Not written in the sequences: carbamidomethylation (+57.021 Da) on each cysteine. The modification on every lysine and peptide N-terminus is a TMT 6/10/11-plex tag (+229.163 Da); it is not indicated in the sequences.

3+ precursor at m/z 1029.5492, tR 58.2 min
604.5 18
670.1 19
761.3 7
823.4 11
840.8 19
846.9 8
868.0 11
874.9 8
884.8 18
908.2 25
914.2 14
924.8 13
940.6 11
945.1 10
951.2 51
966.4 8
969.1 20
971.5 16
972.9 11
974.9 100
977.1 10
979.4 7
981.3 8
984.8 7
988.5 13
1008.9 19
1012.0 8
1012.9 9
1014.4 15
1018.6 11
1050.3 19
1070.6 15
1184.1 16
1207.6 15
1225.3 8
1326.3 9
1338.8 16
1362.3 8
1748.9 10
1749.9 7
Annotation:
y(10)	988.5
y(17)	1748.9
y(17)++	874.9
y(18)++	940.6
y(19)++	1008.9
b(7)	971.5
b(8)	1070.6
b(9)	1207.6
b(9)++	604.5
b(10)	1338.8
b(10)++	670.1
b(14)++	868.0
b(15)++	924.8
b(16)++	981.3
b(17)++	1050.3
b(20)++	1184.1
b(22)+++	846.9
b(23)++	1326.3
b(23)+++	884.8
b(24)+++	908.2
b(25)+++	951.2
b(26)+++	974.9
b(21)-H2O++	1225.3
y(17) 13C	1749.9
Top candidate: VIGTLEEVHMPQNGINHPGITALAQAF (90%)
Modified residues: only the fixed ones
Monoisotopic mass: 3085.6222 Da
Mass error: +1.2 ppm
Explained intensity: 72%
Backbone bonds with an ion: 14 of 26
Protein match: Ran GTPase-activating protein 1 (RANGAP1, P46060)
Position in protein: 206-232
Cleavage: one end was not made by the enzyme
Residues whose order the peaks leave open: V1-E7, P11-G14, P18-I20, T21-A22

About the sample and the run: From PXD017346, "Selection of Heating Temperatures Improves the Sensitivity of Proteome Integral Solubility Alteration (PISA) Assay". Sample from Homo sapiens. Protease used: trypsin. MS/MS on Orbitrap Fusion, fragmentation by CID. MS2 resolution: low (0.5 m/z tolerance).